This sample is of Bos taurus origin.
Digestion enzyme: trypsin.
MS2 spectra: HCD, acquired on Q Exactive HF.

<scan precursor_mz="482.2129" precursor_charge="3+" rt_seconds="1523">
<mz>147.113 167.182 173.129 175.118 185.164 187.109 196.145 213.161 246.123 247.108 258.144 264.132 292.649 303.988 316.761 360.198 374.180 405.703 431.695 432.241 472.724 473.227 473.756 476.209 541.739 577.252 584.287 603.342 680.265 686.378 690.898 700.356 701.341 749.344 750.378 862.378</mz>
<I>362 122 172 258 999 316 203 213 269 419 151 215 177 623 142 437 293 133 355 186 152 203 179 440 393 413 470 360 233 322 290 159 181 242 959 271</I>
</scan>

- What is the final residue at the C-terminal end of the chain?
  Arginine (R)

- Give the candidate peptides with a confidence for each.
  QYAGYDYSHQGR (99%)

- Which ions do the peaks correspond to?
  y1 at 175.118; y3 at 360.198; y5 at 584.287; y5++ at 292.649; y6++ at 374.180; y7 at 862.378; y7++ at 431.695; y9++ at 541.739; y10++ at 577.252; b6-H2O at 680.265; a2 at 264.132; p-H2O+++ at 476.209

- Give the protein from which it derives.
  Protein YIPF5 (YIPF5, Q5E9E8), residues 38 to 49.